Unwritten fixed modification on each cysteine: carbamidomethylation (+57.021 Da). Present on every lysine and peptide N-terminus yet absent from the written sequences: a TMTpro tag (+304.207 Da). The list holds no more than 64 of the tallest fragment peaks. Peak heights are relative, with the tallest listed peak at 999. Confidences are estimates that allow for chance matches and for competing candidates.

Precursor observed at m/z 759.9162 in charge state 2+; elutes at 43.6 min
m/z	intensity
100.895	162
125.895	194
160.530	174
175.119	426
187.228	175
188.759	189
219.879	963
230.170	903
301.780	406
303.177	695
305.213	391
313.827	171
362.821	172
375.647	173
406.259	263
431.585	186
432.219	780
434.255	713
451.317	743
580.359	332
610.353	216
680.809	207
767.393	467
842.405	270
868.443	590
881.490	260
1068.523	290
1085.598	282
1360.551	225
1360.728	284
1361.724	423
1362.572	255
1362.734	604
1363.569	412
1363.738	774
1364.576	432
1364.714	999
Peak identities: 451.317: y1+ +K; 580.359: y2+ +E; 881.490: y5+ +ETA; 1085.598: y7+ +GF; 434.255: b1+ +E; 767.393: b4+ +GFE; 868.443: b5+ +T; 1068.523: b7+ +AE; 406.259: a1+; 610.353: a3+; 305.213: whole tag
Potential peptides:
- EGFETAEK, almost certain, 99%
Elemental formula: C55[13C]14H109N11[15N]4O22
Theoretical neutral mass: 1517.8223 Da
Matched intensity: 30%
Measured neutral mass: 1517.818 Da

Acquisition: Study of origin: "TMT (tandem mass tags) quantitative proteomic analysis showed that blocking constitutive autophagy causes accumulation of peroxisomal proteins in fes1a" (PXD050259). The sample derives from Arabidopsis thaliana. Nine-day-old seedlings were lysed in SDT buffer, digested with trypsin by FASP, and 100 µg peptides per sample were TMT-labelled. The pooled peptides were fractionated and analysed by LC-MS/MS on a Q Exactive HF. Proteins were proteolysed with trypsin. Precursors were fragmented using HCD; instrument: Q Exactive HF.